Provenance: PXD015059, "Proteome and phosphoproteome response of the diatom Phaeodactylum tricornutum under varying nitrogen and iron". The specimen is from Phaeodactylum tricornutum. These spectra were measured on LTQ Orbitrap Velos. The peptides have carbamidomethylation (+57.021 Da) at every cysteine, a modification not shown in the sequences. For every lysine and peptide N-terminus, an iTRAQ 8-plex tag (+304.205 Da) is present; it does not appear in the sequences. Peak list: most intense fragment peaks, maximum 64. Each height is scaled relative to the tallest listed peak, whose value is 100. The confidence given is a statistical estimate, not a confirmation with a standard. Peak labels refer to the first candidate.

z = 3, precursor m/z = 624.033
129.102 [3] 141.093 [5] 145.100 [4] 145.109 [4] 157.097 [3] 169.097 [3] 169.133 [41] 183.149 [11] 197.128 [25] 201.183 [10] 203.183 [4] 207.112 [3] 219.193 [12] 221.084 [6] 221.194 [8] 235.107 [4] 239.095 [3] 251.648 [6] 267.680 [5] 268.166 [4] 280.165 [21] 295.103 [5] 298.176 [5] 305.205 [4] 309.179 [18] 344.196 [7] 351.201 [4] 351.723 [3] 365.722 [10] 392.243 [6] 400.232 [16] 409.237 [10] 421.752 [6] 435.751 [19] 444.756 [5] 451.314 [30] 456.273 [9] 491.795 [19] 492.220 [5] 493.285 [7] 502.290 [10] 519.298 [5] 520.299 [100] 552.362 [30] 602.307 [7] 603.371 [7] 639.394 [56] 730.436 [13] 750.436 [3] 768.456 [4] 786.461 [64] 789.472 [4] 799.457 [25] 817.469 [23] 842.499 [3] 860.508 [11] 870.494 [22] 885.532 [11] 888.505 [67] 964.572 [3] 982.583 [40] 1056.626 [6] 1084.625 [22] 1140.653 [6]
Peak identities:
y1 +K	451.314
y2 +T	552.362
y3 +S	639.394
y4 +F	786.461
y5 +V	885.532
y6 +P	982.583
y6^2	491.795
y8 +SA	1140.653
b1 +S	392.243
b2 +Q	520.299
b4 +PL	730.436
b5 +S	817.469
b6 +A	888.505
b8 +PV	1084.625
y2-H2O^2	267.680
y4-H2O	768.456
y6-H2O	964.572
b2-H2O	502.290
b5-H2O	799.457
b6-H2O	870.494
a5	789.472
a6	860.508
a8	1056.626
int(AP)	169.097
int(PV-CO)	169.133
int(PV)	197.128
int(FS-CO)	207.112
int(FS)	235.107
int(APV)	268.166
int(PLS-H2O)	280.165
int(PLS)	298.176
int(PVF)	344.196
Candidate: SQPLSAPVFSTK
Estimated confidence: near certain, 99%
Modifications: only the fixed ones
Elemental formula: C71[13C]14H140N20[15N]2O24
Intensity explained: 75%
Cleavages seen: 10 of 11
Precursor neutral mass: 1869.077 Da
Order not fixed by the main ion series: P3-L4